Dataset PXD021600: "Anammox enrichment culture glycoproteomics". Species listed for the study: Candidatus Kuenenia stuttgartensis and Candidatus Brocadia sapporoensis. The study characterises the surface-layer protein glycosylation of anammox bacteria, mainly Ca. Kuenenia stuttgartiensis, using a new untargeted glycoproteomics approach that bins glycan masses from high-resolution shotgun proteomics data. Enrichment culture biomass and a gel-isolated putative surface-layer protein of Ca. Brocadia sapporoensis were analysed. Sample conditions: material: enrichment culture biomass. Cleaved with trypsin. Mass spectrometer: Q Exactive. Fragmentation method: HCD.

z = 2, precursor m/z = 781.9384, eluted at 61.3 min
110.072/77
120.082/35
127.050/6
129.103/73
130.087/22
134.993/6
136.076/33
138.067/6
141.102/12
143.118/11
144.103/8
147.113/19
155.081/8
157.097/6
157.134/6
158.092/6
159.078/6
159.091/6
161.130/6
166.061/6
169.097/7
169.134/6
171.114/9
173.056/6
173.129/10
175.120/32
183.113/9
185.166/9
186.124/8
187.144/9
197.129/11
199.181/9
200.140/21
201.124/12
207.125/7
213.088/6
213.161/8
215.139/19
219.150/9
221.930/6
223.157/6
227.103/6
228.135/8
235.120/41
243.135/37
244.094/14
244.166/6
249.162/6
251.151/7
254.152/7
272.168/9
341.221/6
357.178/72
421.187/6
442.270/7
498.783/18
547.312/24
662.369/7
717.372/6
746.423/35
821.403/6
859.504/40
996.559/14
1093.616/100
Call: IENIPHISSGNLLR, probability 0.99
Formula: C68H115N21O21 | Precursor error: +2.9 ppm | Intensity explained: 58% | Protein match: Adenylate kinase (adk, Q1Q156) | Protein's organism: Kuenenia stuttgartiensis | Residues whose order the peaks leave open: I1-E2, S8-L13
Annotation: 175.120 (y1) | 746.423 (y7) | 859.504 (y8) | 996.559 (y9) | 498.783 (y9^2) | 1093.616 (y10) | 547.312 (y10^2) | 243.135 (b2) | 357.178 (b3) | 158.092 (y1-NH3) | 215.139 (a2) | 173.129 (IS-CO internal) | 183.113 (IS-H2O internal) | 200.140 (NI-CO internal) | 201.124 (IS internal) | 207.125 (PH-CO internal) | 223.157 (HI-CO internal) | 228.135 (NI internal) | 235.120 (PH internal) | 244.094 (EN internal) | 251.151 (HI internal) | 341.221 (NLL internal) | 110.072 (immonium H)